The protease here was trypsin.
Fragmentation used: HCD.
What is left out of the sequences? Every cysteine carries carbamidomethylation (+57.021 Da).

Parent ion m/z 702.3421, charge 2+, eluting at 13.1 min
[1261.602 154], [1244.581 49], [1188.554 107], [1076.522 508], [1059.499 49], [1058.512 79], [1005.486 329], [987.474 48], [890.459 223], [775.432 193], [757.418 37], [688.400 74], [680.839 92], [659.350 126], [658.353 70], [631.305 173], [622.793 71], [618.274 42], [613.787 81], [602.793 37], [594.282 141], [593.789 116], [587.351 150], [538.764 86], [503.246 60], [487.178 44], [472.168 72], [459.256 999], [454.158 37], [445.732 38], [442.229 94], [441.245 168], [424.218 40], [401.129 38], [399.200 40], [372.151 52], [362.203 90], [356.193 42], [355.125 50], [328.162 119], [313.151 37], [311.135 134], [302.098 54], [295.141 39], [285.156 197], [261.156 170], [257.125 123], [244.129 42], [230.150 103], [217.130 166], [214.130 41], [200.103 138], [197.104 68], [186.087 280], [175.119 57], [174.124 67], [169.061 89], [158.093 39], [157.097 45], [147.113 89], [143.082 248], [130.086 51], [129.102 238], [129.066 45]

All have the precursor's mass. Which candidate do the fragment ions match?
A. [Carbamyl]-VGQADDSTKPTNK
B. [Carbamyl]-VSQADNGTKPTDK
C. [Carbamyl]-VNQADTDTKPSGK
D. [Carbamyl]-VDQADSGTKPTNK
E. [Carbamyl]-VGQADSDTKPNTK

The answer is A.

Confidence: 99%
Identified fragments: 129.102 = y1-H2O+ | 130.086 = y1-NH3+ | 143.082 = b1+ | 147.113 = y1+ | 158.093 = internal-GQ-CO | 186.087 = internal-GQ | 200.103 = b2+ | 230.150 = internal-TK | 244.129 = y2-NH3+ | 257.125 = internal-GQA | 261.156 = y2+ | 295.141 = internal-PTN-H2O | 302.098 = internal-ADD | 311.135 = b3-NH3+ | 313.151 = internal-PTN | 328.162 = b3+ | 362.203 = y3+ | 372.151 = internal-GQAD | 399.200 = b4+ | 441.245 = y4-H2O+ | 442.229 = y4-NH3+ | 445.732 = y8++ | 459.256 = y4+ | 503.246 = y9++ | 538.764 = y10++ | 587.351 = y5+ | 593.789 = y11-H2O++ | 594.282 = y11-NH3++ | 602.793 = y11++ | 622.793 = y12-NH3++ | 631.305 = y12++ | 688.400 = y6+ | 757.418 = y7-H2O+ | 775.432 = y7+ | 890.459 = y8+ | 987.474 = y9-H2O+ | 1005.486 = y9+ | 1058.512 = y10-H2O+ | 1059.499 = y10-NH3+ | 1076.522 = y10+ | 1244.581 = y12-NH3+ | 1261.602 = y12+